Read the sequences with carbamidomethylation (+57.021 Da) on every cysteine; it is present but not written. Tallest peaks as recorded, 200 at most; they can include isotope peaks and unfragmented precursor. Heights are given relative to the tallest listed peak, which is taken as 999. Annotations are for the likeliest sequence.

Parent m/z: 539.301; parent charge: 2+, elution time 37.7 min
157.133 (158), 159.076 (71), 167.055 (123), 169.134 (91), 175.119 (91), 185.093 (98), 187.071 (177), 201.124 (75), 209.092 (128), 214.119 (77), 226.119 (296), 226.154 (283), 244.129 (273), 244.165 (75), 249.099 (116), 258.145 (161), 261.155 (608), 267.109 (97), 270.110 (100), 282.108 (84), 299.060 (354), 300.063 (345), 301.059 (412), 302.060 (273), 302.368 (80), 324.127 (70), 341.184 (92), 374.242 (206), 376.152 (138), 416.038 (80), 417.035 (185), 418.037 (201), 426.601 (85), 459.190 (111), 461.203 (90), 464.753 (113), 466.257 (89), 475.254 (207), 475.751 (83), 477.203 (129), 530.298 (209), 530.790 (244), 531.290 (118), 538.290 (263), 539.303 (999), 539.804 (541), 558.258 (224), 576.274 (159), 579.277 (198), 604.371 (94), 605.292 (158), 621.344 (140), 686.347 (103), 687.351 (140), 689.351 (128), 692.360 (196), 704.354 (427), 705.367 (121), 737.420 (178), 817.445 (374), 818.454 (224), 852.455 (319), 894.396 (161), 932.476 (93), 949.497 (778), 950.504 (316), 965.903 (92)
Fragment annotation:
261.155  y2 +NK
374.242  y3 +I
737.420  y6 +YTV
852.455  y7 +D
949.497  y8 +P
475.254  y8²⁺
226.154  b2 +KP
341.184  b3 +D
605.292  b5 +YT
704.354  b6 +V
817.445  b7 +I
244.129  y2-NH3
932.476  y8-NH3
686.347  b6-H2O
530.298  precursor-H2O²⁺
530.790  precursor-NH3²⁺
539.303  precursor²⁺
201.124  internal-TV
376.152  internal-PDY
689.351  internal-PDYTVI
475.751  y8²⁺ iso1
531.290  precursor-NH3²⁺ iso1
539.804  precursor²⁺ iso1
818.454  b7 iso1
950.504  y8 iso1
Shortlist:
  KPDYTVINK: firm
Molecular formula: C49H80N12O15; Intensity explained: 53%; Bond coverage: 6 of 8; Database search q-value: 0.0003; Organism: Aquifex aeolicus; Observed mass: 1076.587 Da; Termini: one end was not made by the enzyme; Order not shown by the fragments: Y4-T5, N8-K9

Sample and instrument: The sample derives from Aquifex aeolicus. Recorded for this sample: strain: VF5; material: cells; medium: SME mineral medium with thiosulfate under H2/CO2; time: late exponential phase; extract: total protein extract (5% SDS), S-Trap digestion. The enzyme used for digestion was trypsin. Acquired on Q Exactive with HCD.